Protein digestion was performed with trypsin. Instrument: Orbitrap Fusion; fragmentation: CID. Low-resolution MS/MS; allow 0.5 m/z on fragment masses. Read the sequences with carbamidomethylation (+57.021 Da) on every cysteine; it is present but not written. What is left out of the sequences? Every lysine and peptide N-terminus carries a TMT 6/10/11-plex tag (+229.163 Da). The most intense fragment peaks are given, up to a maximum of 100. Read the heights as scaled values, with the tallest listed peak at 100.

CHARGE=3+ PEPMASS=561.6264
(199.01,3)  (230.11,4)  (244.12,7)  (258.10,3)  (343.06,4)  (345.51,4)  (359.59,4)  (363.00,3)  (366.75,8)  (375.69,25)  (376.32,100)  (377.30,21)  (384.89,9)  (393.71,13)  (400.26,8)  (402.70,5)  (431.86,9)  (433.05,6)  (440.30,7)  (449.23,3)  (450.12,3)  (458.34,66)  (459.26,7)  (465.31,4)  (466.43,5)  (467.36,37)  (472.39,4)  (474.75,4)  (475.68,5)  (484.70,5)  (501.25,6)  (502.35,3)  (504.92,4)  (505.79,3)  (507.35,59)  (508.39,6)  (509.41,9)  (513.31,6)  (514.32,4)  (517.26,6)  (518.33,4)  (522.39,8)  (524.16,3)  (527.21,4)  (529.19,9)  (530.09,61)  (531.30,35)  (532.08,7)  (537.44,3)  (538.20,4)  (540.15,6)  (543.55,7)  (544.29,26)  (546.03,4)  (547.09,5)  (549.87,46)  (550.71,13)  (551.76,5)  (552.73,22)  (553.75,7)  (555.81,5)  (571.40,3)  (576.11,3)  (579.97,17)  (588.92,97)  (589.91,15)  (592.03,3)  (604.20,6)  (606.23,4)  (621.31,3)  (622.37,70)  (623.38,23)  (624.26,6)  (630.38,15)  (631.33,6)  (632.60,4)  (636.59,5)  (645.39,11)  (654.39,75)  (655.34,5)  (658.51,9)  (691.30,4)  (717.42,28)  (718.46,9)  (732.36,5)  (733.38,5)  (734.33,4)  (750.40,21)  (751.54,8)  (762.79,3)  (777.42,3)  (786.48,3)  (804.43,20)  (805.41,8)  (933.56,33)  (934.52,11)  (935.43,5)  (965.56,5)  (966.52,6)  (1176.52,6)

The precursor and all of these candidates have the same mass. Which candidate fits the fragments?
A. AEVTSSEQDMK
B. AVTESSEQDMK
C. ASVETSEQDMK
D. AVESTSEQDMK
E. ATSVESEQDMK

The answer is B, AVTESSEQDMK. Series b and y, matched ions: 14 for A, 16 for B, 11 for C, 13 for D and 12 for E.

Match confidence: 0.99
Fragment ions:
y4^2: 375.69
y1: 376.32
y1 13C: 377.30
b6-18^2: 393.71
b2: 400.26
b6^2: 402.70
y5^2: 440.30
b7-18^2: 458.34
b7^2: 467.36
b3: 501.25
y2: 507.35
y2 13C: 508.39
b8-18^2: 522.39
b9-18^2: 579.97
b9^2: 588.92
y3: 622.37
y3 13C: 623.38
b4: 630.38
b4 13C: 631.33
b10-18^2: 645.39
b10^2: 654.39
b5: 717.42
b5 13C: 718.46
y4-18: 732.36
y4-17: 733.38
y4: 750.40
y4 13C: 751.54
b6-18: 786.48
b6: 804.43
b6 13C: 805.41
b7: 933.56
b7 13C: 934.52
y6: 966.52
b9: 1176.52